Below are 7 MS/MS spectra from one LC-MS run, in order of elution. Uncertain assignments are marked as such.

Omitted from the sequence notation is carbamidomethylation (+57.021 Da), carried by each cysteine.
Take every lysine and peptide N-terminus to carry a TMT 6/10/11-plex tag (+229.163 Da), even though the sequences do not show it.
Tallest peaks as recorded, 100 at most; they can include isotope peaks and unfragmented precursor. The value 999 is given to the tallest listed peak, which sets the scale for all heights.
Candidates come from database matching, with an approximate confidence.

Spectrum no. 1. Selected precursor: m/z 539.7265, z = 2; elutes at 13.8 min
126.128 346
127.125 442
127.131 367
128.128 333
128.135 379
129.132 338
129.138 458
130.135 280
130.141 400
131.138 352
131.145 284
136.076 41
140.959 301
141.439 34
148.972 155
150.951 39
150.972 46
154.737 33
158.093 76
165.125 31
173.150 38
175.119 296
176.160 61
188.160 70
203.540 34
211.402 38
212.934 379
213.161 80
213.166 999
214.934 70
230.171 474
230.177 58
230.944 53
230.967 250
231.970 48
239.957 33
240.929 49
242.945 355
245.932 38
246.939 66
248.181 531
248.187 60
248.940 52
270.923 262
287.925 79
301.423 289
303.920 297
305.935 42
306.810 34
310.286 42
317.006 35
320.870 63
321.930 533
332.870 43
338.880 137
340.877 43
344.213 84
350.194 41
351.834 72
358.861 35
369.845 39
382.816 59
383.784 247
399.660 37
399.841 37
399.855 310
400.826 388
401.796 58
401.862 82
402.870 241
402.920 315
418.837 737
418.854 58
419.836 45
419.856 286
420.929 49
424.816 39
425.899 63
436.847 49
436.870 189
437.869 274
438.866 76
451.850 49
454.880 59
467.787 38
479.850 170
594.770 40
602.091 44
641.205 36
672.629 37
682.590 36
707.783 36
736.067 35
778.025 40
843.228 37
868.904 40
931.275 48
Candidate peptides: unassigned

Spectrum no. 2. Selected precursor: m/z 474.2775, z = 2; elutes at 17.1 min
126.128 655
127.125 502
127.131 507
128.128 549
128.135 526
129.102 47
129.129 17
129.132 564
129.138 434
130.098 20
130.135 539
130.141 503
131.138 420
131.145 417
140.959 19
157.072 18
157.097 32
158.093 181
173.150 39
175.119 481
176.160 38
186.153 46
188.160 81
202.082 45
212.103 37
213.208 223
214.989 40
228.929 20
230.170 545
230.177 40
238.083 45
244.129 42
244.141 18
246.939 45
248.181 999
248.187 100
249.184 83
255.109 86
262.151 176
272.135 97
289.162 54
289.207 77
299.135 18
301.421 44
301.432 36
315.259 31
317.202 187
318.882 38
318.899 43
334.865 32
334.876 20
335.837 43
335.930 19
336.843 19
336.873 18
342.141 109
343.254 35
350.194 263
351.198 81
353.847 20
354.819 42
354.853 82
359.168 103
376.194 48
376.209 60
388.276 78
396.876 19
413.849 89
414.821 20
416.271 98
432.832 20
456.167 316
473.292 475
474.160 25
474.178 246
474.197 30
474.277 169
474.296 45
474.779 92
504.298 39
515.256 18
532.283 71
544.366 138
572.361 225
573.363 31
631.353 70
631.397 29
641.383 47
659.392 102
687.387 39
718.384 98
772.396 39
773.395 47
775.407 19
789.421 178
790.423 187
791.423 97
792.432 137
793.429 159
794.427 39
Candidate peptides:
- SVGVSNR [probable]
Explained peaks: 175.119: y1, 289.162: y2, 376.194: y3, 532.283: y5, 631.353: y6, 317.202: b1, 416.271: b2, 572.361: b4, 659.392: b5, 158.093: y1-NH3, 272.135: y2-NH3, 359.168: y3-NH3, 515.256: y5-NH3, 641.383: b5-H2O, 289.207: a1, 388.276: a2, 544.366: a4, 631.397: a5, 474.277: prec 2+, 244.129: GVS internal, 230.170: cleaved tag, 126.128: reporter, 127.125: reporter, 127.131: reporter, 128.128: reporter, 128.135: reporter, 129.129: reporter, 129.132: reporter, 129.138: reporter, 130.135: reporter, 130.141: reporter, 131.138: reporter, 131.145: reporter, 474.779: prec 2+ iso1, 573.363: b4 iso1

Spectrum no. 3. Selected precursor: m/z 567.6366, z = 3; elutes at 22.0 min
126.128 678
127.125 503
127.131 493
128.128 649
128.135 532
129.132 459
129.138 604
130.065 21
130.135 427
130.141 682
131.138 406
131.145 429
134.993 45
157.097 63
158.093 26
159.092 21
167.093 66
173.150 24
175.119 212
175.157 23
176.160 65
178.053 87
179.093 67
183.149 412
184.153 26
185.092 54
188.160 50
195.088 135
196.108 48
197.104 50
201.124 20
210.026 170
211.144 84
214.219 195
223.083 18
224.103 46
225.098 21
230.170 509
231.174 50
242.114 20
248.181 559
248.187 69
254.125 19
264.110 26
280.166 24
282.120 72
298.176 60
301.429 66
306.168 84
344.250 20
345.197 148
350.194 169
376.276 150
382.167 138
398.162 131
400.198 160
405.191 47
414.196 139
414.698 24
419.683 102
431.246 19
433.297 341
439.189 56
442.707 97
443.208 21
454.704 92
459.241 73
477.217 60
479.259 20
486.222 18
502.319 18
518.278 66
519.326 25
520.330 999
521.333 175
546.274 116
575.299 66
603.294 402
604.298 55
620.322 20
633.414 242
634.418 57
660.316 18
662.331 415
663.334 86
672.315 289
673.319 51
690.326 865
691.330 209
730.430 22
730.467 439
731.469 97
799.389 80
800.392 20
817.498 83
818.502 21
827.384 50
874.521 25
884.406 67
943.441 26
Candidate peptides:
- DNSGSHGSPISGK [secure]
Explained peaks: 376.276: y1, 433.297: y2, 520.330: y3, 633.414: y4, 730.467: y5, 817.498: y6, 874.521: y7, 345.197: b1, 459.241: b2, 546.274: b3, 603.294: b4, 690.326: b5, 827.384: b6, 414.196: b6 2+, 884.406: b7, 442.707: b7 2+, 486.222: b8 2+, 502.319: y3-H2O, 672.315: b5-H2O, 405.191: b6-H2O 2+, 477.217: b8-H2O 2+, 431.246: a2, 518.278: a3, 575.299: a4, 662.331: a5, 799.389: a6, 157.097: SP-CO internal, 167.093: HG-CO internal, 183.149: PI-CO internal, 185.092: SP internal, 195.088: HG internal, 197.104: SH-CO internal, 201.124: IS internal, 211.144: PI internal, 224.103: GSP-H2O internal, 225.098: SH internal, 242.114: GSP internal, 264.110: GSH-H2O internal, 280.166: SPI-H2O internal, 282.120: GSH internal, 298.176: SPI internal, 230.170: cleaved tag, 126.128: reporter, 127.125: reporter, 127.131: reporter, 128.128: reporter, 128.135: reporter, 129.132: reporter, 129.138: reporter, 130.135: reporter, 130.141: reporter, 131.138: reporter, 131.145: reporter, 184.153: PI-CO internal iso1, 231.174: cleaved tag iso1, 414.698: b6 2+ iso1, 443.208: b7 2+ iso1, 521.333: y3 iso1, 604.298: b4 iso1, 634.418: y4 iso1, 663.334: a5 iso1, 673.319: b5-H2O iso1, 691.330: b5 iso1, 731.469: y5 iso1, 800.392: a6 iso1, 818.502: y6 iso1

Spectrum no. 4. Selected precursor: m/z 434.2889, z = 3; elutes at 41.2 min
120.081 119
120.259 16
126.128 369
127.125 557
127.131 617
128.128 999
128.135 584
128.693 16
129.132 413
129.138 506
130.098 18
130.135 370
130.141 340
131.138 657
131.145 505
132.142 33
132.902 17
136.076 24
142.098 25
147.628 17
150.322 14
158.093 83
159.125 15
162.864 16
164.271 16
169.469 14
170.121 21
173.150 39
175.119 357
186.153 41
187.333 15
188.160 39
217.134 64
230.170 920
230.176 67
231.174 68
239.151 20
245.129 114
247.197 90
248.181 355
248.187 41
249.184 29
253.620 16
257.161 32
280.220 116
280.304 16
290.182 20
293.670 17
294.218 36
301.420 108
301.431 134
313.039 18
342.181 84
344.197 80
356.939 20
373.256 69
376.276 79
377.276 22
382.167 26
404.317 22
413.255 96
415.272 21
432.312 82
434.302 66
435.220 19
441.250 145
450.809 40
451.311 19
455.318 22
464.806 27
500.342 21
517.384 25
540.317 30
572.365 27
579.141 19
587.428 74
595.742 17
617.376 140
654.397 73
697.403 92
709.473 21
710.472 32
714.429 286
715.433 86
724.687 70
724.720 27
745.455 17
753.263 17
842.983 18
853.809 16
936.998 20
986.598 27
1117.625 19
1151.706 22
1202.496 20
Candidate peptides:
- KPPFVVR [probable]
Explained peaks: 175.119: y1, 373.256: y3, 617.376: y5, 714.429: y6, 587.428: b1, 294.218: b1 2+, 464.806: b4 2+, 158.093: y1-NH3, 257.161: y2-NH3, 697.403: y6-NH3, 342.181: PPF internal, 344.197: PFV internal, 441.250: PPFV internal, 540.317: PPFVV internal, 120.081: immonium F, 230.170: cleaved tag, 126.128: reporter, 127.125: reporter, 127.131: reporter, 128.128: reporter, 128.135: reporter, 129.132: reporter, 129.138: reporter, 130.135: reporter, 130.141: reporter, 131.138: reporter, 131.145: reporter, 132.142: reporter iso1, 231.174: cleaved tag iso1, 715.433: y6 iso1

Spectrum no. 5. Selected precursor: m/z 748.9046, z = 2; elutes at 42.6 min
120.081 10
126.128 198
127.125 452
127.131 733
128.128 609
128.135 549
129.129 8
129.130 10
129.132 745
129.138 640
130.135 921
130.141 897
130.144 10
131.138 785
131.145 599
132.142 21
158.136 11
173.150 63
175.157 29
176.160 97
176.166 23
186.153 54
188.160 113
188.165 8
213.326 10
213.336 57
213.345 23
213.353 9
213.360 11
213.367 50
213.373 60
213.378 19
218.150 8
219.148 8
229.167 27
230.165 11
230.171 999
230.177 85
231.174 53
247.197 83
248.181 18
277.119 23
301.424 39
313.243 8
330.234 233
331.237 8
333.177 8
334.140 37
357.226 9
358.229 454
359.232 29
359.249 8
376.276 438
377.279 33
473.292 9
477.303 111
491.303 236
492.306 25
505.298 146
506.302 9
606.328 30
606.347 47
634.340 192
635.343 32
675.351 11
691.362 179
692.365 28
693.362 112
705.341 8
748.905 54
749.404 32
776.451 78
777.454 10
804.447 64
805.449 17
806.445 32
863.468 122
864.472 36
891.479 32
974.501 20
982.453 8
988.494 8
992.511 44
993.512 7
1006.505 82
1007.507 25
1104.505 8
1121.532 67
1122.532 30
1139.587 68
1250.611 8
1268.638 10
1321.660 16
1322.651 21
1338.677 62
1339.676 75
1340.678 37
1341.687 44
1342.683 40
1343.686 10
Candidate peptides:
- QFEGLSDDK [secure]
Explained peaks: 376.276: y1, 491.303: y2, 606.328: y3, 693.362: y4, 806.445: y5, 863.468: y6, 992.511: y7, 1139.587: y8, 358.229: b1, 505.298: b2, 634.340: b3, 691.362: b4, 804.447: b5, 891.479: b6, 1006.505: b7, 1121.532: b8, 359.249: y1-NH3, 473.292: y2-H2O, 675.351: y4-H2O, 974.501: y7-H2O, 988.494: b7-H2O, 1104.505: b8-NH3, 330.234: a1, 477.303: a2, 606.347: a3, 776.451: a5, 748.905: prec 2+, 277.119: FE internal, 334.140: FEG internal, 120.081: immonium F, 230.171: cleaved tag, 126.128: reporter, 127.125: reporter, 127.131: reporter, 128.128: reporter, 128.135: reporter, 129.129: reporter, 129.130: reporter, 129.132: reporter, 129.138: reporter, 130.135: reporter, 130.141: reporter, 130.144: reporter, 131.138: reporter, 131.145: reporter, 132.142: reporter iso1, 231.174: cleaved tag iso1, 331.237: a1 iso1, 359.232: b1 iso1, 377.279: y1 iso1, 492.306: y2 iso1, 506.302: b2 iso1, 635.343: b3 iso1, 692.365: b4 iso1, 749.404: prec 2+ iso1, 777.454: a5 iso1, 805.449: b5 iso1, 864.472: y6 iso1, 993.512: y7 iso1, 1007.507: b7 iso1, 1122.532: b8 iso1

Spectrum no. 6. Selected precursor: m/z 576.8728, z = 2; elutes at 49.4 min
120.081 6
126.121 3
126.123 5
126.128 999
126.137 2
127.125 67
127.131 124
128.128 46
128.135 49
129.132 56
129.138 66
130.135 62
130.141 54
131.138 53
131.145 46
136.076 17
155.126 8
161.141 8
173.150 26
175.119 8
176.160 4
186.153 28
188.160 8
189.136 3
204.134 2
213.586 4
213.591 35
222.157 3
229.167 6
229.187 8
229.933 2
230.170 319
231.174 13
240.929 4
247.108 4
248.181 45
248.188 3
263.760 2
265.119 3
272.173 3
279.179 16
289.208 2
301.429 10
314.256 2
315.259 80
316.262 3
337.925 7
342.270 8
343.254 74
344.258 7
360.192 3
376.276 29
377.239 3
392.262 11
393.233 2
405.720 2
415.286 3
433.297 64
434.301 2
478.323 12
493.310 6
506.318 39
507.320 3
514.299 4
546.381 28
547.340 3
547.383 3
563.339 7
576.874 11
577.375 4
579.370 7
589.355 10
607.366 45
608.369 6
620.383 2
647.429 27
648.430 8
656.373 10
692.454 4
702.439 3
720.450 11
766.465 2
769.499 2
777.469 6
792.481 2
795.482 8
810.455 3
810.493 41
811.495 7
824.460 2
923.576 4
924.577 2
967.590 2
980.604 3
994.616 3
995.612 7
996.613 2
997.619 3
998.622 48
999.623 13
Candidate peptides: no peptide assigned

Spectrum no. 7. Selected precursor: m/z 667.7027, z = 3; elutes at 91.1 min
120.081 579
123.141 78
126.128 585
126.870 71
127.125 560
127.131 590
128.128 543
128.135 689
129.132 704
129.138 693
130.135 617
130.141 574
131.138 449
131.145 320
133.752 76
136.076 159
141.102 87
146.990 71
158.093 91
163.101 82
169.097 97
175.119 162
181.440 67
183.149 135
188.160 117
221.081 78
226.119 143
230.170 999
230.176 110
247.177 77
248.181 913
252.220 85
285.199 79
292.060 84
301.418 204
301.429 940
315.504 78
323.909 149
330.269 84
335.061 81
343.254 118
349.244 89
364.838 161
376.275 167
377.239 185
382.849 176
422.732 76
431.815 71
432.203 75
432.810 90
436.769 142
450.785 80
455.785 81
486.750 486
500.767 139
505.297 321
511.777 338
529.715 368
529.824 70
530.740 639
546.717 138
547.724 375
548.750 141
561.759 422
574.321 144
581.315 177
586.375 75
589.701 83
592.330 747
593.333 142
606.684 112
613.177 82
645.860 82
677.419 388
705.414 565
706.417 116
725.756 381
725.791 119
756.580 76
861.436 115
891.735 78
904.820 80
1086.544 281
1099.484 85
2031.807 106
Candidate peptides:
- FQSLPLPAGPGTFHFR [probable]
Explained peaks: 175.119: y1, 861.436: y7, 1086.544: y10, 377.239: b1, 505.297: b2, 592.330: b3, 705.414: b4, 158.093: y1-NH3, 574.321: b3-H2O, 349.244: a1, 677.419: a4, 226.119: PAG internal, 432.203: FHF internal, 120.081: immonium F, 230.170: cleaved tag, 126.128: reporter, 127.125: reporter, 127.131: reporter, 128.128: reporter, 128.135: reporter, 129.132: reporter, 129.138: reporter, 130.135: reporter, 130.141: reporter, 131.138: reporter, 131.145: reporter, 593.333: b3 iso1, 706.417: b4 iso1

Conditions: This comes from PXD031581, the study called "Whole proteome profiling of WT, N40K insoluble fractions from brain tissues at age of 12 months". The sample comes from Mus musculus. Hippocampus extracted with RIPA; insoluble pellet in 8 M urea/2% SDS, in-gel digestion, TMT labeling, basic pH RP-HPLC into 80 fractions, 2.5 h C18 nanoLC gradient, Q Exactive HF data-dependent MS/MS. Experimental condition: run type: fraction series; material: hippocampus; time: 12 months of age; extract: RIPA-insoluble fraction (8 M urea, 2% SDS); tmt mix: wild type and N40K transgenic; fraction: 35. Cleaved with trypsin. MS instrument: Q Exactive HF | fragmentation: HCD.